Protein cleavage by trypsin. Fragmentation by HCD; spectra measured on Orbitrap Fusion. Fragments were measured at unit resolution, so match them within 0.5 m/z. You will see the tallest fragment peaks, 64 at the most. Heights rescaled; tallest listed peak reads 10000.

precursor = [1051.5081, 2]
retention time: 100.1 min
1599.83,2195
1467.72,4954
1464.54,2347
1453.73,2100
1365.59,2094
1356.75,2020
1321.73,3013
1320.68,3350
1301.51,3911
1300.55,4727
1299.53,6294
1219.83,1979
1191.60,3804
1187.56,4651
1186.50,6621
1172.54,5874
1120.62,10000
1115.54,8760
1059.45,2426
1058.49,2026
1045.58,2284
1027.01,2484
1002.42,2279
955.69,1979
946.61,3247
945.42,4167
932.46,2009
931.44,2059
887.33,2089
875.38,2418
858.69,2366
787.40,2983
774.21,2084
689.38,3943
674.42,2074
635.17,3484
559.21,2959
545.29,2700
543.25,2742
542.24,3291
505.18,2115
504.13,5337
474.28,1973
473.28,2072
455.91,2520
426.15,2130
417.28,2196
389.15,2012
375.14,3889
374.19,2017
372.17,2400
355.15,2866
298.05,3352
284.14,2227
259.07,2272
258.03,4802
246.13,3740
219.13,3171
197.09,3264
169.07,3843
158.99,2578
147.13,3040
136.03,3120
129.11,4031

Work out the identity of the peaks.
| m/z | ion |
|---|---|
| 147.13 | y1 +K |
| 246.13 | y2 +V |
| 545.29 | y4 +LW |
| 674.42 | y5 +E |
| 787.40 | y6 +L |
| 1120.62 | y9 +PVH |
| 1191.60 | y10 +A |
| 1320.68 | y11 +E |
| 1467.72 | y12 +F |
| 375.14 | b3 +DMQ |
| 504.13 | b4 +E |
| 635.17 | b5 +M |
| 129.11 | y1-H2O |
| 219.13 | a2 |
| 158.99 | W immonium |
| 505.18 | b4 isotope |
| 1321.73 | y11 isotope |

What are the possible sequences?
DMQEMFEAPVHLELWVK 99%

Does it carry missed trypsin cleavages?
No site was missed.

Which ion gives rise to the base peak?
m/z: 1120.62 | Ion: y9 | Description: the last 9 residues (PVHLELWVK), charge 1+

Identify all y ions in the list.
y1, y2, y4, y5, y6, y9, y10, y11 and y12.

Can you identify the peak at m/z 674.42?
m/z 674.42 corresponds to y5, i.e. the last 5 residues (ELWVK), charge 1+.